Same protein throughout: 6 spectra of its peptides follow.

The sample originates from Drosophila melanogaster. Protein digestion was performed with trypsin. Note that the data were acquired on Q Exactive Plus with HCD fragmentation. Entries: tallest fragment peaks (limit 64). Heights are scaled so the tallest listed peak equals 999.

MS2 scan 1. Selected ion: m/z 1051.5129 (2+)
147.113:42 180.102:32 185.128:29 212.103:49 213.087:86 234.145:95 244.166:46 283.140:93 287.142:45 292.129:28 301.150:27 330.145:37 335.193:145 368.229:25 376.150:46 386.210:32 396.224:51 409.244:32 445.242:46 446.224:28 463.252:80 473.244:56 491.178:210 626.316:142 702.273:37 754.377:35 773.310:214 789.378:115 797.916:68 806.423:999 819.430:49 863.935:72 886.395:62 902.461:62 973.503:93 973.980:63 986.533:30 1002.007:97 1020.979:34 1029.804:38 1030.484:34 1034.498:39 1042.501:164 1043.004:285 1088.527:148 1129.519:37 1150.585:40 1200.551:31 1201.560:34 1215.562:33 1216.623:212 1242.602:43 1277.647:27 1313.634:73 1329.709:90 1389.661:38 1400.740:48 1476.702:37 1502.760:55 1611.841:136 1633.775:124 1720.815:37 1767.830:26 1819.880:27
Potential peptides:
1. [Delta:H(2)C(2)]-EGYDPNAIKDALYYQTSK	90%
Peak labels: 147.113: y1+; 185.128: internal AI; 212.103: internal PN; 213.087: b2+; 234.145: y2+; 283.140: internal PNA; 292.129: internal YQ; 335.193: y3+; 376.150: b3+; 396.224: internal PNAI; 445.242: y4-H2O+; 446.224: y4-NH3+; 463.252: y4+; 491.178: b4+; 626.316: y5+; 702.273: b6+; 773.310: b7+; 789.378: y6+; 797.916: y14-NH3++; 806.423: y14++; 863.935: y15++; 886.395: b8+; 902.461: y7+; 973.503: y8+; 973.980: y17++; 1042.501: prec-H2O++; 1043.004: prec-NH3++; 1088.527: y9+; 1129.519: b10+; 1200.551: b11+; 1201.560: b11+ iso1; 1216.623: y10+; 1313.634: b12+; 1329.709: y11+; 1400.740: y12+; 1476.702: b13+; 1611.841: y14+; 1767.830: b15+

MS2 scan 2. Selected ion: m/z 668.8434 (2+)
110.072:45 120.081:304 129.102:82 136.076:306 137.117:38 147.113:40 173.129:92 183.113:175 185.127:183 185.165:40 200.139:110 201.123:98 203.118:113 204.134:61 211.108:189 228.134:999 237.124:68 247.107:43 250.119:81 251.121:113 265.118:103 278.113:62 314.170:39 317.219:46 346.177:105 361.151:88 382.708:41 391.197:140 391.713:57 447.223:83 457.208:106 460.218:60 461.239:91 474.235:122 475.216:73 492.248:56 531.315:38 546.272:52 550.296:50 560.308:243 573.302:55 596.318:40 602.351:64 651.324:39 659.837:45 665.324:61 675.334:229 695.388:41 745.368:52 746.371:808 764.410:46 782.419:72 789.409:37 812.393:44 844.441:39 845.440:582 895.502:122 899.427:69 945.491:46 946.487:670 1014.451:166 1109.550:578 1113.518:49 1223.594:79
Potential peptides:
1. LNYTVADVFER[Label:13C(6)15N(4)]	99%
Peak labels: 120.081: imm. F; 136.076: imm. Y; 173.129: internal TV-CO; 183.113: internal TV-H2O; 185.127: y1+; 200.139: a2+; 201.123: internal TV; 211.108: b2-NH3+; 228.134: b2+; 237.124: internal YT-CO; 247.107: internal YT-H2O; 250.119: internal NY-CO; 265.118: internal YT; 278.113: internal NY; 314.170: y2+; 391.197: b3+; 461.239: y3+; 474.235: b4-H2O+; 475.216: b4-NH3+; 492.248: b4+; 546.272: y9-H2O++; 560.308: y4+; 573.302: b5-H2O+; 659.837: prec-H2O++; 675.334: y5+; 746.371: y6+; 845.440: y7+; 946.487: y8+; 1109.550: y9+; 1223.594: y10+

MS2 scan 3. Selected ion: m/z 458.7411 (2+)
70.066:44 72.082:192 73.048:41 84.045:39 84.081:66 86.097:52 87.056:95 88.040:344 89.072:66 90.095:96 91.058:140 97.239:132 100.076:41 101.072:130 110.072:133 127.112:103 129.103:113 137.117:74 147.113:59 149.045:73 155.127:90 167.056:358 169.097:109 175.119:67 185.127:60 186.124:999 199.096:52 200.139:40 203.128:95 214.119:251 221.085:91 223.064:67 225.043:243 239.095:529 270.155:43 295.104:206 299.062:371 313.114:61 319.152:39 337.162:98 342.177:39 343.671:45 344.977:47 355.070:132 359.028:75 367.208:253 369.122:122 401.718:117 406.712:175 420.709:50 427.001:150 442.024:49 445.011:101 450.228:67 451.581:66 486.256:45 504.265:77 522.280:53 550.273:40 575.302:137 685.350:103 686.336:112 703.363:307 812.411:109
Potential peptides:
1. NVQAHPDK[Label:13C(6)15N(2)]	99%
Peak labels: 70.066: imm. P; 72.082: imm. V; 84.045: imm. Q-NH3; 87.056: a1+; 88.040: imm. D; 101.072: imm. Q; 110.072: imm. H; 137.117: y1-H2O+; 155.127: y1+; 186.124: a2+; 214.119: b2+; 270.155: y2+; 337.162: internal QAH; 342.177: b3+; 343.671: y6-NH3++; 367.208: y3+; 401.718: y7++; 450.228: prec-NH3++; 486.256: y4-H2O+; 504.265: y4+; 522.280: a5+; 550.273: b5+; 575.302: y5+; 685.350: y6-H2O+; 686.336: y6-NH3+; 703.363: y6+

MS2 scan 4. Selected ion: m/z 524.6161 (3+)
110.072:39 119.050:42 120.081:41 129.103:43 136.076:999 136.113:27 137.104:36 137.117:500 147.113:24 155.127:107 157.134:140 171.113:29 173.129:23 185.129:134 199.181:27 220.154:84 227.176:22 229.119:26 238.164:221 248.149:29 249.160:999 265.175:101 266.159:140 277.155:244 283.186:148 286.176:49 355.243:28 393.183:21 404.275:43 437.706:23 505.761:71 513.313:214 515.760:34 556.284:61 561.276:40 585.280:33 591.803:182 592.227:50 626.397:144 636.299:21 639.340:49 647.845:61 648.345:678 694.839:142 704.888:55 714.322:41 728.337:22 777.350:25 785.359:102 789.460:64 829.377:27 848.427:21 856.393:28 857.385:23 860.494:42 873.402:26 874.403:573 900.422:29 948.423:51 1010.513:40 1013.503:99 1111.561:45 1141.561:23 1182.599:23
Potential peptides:
1. YILATK[Label:13C(6)15N(2)]PSEYDQK[Label:13C(6)15N(2)]	99%
Peak labels: 136.076: imm. Y; 137.117: y1-H2O+; 155.127: y1+; 157.134: internal LA-CO; 185.129: internal LA; 199.181: internal IL-CO; 220.154: internal TK[Label:13C(6)15N(2)]-H2O; 227.176: internal IL; 238.164: internal TK[Label:13C(6)15N(2)]; 249.160: a2+; 265.175: y2-H2O+; 266.159: y2-NH3+; 277.155: b2+; 283.186: y2+; 286.176: internal LAT; 437.706: y7++; 505.761: y8++; 556.284: y9++; 561.276: y4+; 591.803: y10++; 592.227: internal PSEYD; 639.340: y11-H2O++; 648.345: y11++; 704.888: y12++; 777.350: y6+; 856.393: y7-H2O+; 857.385: y7-NH3+; 874.403: y7+; 1010.513: y8+; 1111.561: y9+; 1182.599: y10+

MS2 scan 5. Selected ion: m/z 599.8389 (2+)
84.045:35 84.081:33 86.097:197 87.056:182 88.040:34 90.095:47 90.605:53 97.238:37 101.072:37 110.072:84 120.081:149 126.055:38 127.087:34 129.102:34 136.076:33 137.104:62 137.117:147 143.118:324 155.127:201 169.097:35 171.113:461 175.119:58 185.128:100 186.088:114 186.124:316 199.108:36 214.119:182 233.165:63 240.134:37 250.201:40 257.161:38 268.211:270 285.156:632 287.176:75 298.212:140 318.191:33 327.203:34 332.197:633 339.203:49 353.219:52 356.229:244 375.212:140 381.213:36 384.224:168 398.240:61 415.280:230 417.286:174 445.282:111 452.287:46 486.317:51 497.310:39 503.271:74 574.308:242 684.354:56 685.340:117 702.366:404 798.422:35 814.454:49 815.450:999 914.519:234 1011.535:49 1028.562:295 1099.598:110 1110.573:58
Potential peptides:
1. VANVLQAQGYK[Label:13C(6)15N(2)]	99%
Peak labels: 84.045: imm. Q-NH3; 86.097: imm. L/I; 87.056: imm. N; 101.072: imm. Q; 136.076: imm. Y; 137.117: y1-H2O+; 143.118: a2+; 155.127: y1+; 171.113: b2+; 186.088: internal AN; 186.124: internal NV-CO; 214.119: internal NV; 257.161: a3+; 285.156: b3+; 318.191: y2+; 327.203: internal NVL; 356.229: a4+; 375.212: y3+; 384.224: b4+; 398.240: internal ANVL; 497.310: b5+; 503.271: y4+; 574.308: y5+; 685.340: y6-NH3+; 702.366: y6+; 798.422: y7-NH3+; 815.450: y7+; 914.519: y8+; 1011.535: y9-NH3+; 1028.562: y9+; 1099.598: y10+

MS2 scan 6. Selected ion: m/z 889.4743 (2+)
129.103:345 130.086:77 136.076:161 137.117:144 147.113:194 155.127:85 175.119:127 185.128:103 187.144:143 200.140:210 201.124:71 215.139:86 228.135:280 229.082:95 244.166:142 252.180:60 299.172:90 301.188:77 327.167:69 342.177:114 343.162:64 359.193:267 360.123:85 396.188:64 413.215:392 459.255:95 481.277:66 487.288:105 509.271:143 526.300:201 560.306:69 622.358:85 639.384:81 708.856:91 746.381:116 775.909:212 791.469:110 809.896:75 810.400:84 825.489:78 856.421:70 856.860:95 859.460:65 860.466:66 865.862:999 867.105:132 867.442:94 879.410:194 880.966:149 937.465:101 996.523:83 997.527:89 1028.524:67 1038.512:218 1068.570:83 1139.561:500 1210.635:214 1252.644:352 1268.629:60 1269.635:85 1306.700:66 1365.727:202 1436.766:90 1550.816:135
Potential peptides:
1. NLNALLTTASYEKPN[Deamidated]K	98%
Peak labels: 129.103: y1-H2O+; 130.086: y1-NH3+; 136.076: imm. Y; 147.113: y1+; 185.128: internal AL; 187.144: internal LT-CO; 200.140: a2+; 215.139: internal LT; 228.135: b2+; 299.172: internal LNA; 342.177: b3+; 359.193: y3+; 396.188: b4-NH3+; 413.215: b4+; 487.288: y4+; 509.271: b5-NH3+; 526.300: b5+; 622.358: b6-NH3+; 639.384: b6+; 775.909: y14++; 880.966: prec-NH3++; 937.465: y8+; 1038.512: y9+; 1139.561: y10+; 1252.644: y11+; 1365.727: y12+; 1436.766: y13+; 1550.816: y14+

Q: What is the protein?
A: long-chain-fatty-acid--CoA ligase (Fatp1, E1JHE4).

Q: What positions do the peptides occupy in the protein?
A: LNYTVADVFER (174-184), NVQAHPDK (185-192), VANVLQAQGYK (214-224), NLNALLTTASYEKPNK (321-336), YILATKPSEYDQK (444-456), EGYDPNAIKDALYYQTSK (708-725).

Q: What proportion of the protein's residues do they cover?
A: In residues: 77 of 746, or 10%.